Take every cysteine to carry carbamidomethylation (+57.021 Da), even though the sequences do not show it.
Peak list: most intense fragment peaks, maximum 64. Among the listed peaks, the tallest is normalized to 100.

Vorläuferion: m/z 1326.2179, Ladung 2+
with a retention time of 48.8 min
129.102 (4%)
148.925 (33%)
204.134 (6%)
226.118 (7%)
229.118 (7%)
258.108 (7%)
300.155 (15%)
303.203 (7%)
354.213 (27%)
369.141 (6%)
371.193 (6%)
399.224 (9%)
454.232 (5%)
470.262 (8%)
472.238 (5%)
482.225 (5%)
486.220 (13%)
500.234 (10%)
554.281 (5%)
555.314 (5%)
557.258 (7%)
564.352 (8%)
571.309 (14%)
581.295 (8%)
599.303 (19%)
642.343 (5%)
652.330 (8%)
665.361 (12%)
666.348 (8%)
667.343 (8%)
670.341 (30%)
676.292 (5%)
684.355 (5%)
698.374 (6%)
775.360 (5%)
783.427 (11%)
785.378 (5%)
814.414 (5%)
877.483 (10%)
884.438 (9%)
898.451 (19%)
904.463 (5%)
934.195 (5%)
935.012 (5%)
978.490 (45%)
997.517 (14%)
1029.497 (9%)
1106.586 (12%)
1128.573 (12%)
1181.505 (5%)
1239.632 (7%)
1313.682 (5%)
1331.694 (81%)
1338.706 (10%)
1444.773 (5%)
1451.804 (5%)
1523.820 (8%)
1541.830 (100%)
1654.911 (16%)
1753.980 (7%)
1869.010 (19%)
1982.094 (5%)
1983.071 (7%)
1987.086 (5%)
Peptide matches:
  VEAEGIAIDVLPLPQKPTDFSGAVGK (0.99)
Calculated monoisotopic mass: 2650.4218 Da; Mass error: -0.2 ppm; Bonds covered: 16 of 25
Annotation: {"129.102": "y_1-H2O", "204.134": "y_2", "226.118": "int(PQ)", "229.118": "b_2", "258.108": "int(AEG)", "300.155": "b_3", "303.203": "y_3", "354.213": "int(PQK)", "371.193": "int(AEGI)", "399.224": "int(AIDV)", "486.220": "b_5", "564.352": "int(PLPQK)", "571.309": "a_6", "581.295": "b_6-H2O", "599.303": "b_6", "642.343": "a_7", "652.330": "b_7-H2O", "665.361": "y_7", "666.348": "y_13^2", "667.343": "int(PQKPTD)", "670.341": "b_7", "783.427": "b_8", "898.451": "b_9", "935.012": "y_18^2", "978.490": "y_10", "997.517": "b_10", "1106.586": "y_11", "1313.682": "y_13-H2O", "1331.694": "y_13", "1444.773": "y_14", "1523.820": "y_15-H2O", "1541.830": "y_15", "1654.911": "y_16", "1753.980": "y_17", "1869.010": "y_18", "1982.094": "y_19", "1987.086": "b_19"}

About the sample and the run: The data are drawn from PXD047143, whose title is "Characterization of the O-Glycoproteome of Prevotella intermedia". Sample origin: Prevotella intermedia ATCC 25611 = DSM 20706. Prevotella intermedia was fractionated into membrane, soluble, detergent-extracted inner membrane and outer membrane vesicle samples to characterise its O-glycoproteome. Some membrane and vesicle samples were partially deglycosylated with trifluoromethanesulfonic acid. Proteins were separated by SDS-PAGE into 12 gel segments, digested and analysed by LC-MS/MS. Sample details: strain: ATCC 25611. The proteins had been digested by trypsin. The instrument used was Orbitrap Fusion Lumos.